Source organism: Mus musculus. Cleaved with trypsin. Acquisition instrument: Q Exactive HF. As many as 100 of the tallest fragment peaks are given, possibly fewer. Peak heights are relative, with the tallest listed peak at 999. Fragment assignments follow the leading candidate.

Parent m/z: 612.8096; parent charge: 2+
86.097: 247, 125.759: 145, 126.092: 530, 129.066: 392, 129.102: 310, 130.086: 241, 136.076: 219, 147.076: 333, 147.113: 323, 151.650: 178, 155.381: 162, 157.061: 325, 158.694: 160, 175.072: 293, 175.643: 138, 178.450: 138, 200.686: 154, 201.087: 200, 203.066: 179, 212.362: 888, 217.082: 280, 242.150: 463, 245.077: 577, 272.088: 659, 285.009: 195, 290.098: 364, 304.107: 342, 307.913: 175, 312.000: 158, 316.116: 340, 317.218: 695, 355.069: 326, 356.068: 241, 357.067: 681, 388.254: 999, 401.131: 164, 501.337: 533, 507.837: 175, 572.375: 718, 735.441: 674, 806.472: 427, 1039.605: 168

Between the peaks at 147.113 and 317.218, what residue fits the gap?
The observed gap, 170.105, agrees with the residue mass of lysine (K) with acetylation, 170.106.

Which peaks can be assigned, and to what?
147.113 = y(1) +K, 317.218 = y(2) +K[Acetyl], 388.254 = y(3) +A, 501.337 = y(4) +I, 572.375 = y(5) +A, 735.441 = y(6) +Y, 806.472 = y(7) +A, 175.072 = b(2) +SS, 290.098 = b(3) +D, 129.102 = y(1)-H2O, 130.086 = y(1)-NH3, 157.061 = b(2)-H2O, 272.088 = b(3)-H2O, 401.131 = b(4)-H2O, 147.076 = a(2), 201.087 = int. EA, 203.066 = int. SD, 217.082 = int. DE-CO, 242.150 = int. AK[Acetyl], 245.077 = int. DE, 316.116 = int. DEA, 86.097 = L/I immonium, 126.092 = K(ac)-NH3 immonium, 136.076 = Y immonium

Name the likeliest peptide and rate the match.
SSDEAYAIAK[Acetyl]K, probability 99%

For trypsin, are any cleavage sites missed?
No site was missed.

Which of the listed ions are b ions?
b2 and b3.

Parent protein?
Succinate--CoA ligase [ADP-forming] subunit beta, mitochondrial (Sucla2, Q9Z2I9), residues 79 to 89.

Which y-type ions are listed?
y1, y2, y3, y4, y5, y6 and y7.